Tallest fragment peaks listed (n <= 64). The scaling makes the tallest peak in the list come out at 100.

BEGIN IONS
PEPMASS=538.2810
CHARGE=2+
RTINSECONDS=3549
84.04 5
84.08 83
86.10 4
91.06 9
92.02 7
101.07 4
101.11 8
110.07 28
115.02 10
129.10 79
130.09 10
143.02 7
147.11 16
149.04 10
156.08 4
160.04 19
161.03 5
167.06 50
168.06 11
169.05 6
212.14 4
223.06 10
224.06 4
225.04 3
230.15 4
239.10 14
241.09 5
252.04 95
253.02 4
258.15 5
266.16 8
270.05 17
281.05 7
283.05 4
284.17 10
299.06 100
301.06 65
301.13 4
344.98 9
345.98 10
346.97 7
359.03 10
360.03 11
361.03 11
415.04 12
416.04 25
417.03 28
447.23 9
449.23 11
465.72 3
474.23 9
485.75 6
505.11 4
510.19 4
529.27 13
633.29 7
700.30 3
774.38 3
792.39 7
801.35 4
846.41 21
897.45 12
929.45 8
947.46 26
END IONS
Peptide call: KTGGVGEYHK
Reliability: 0.99
Chemical formula: C47H74N14O15 | Explained intensity: 36% | Cleavages seen: 6 of 9 | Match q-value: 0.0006 | Order not shown by the fragments: G3-V5, G6-E7
Assignments:
* 84.04 = immonium E-18
* 84.08 = immonium K-17
* 101.11 = a(1)
* 110.07 = immonium H
* 129.10 = y(1)-18
* 130.09 = y(1)-17
* 147.11 = y(1)
* 212.14 = b(2)-18
* 230.15 = b(2)
* 266.16 = y(2)-18
* 284.17 = y(2)
* 447.23 = y(3)
* 465.72 = y(9)-17(2+)
* 474.23 = y(9)(2+)
* 529.27 = parent-18(2+)
* 633.29 = y(5)
* 774.38 = b(8)-18
* 792.39 = b(8)
* 846.41 = y(8)
* 929.45 = b(9)
* 947.46 = y(9)

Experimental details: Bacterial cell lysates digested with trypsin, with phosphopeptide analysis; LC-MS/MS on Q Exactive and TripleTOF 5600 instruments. Experimental condition: organism: Helicobacter pylori. The protease used was trypsin.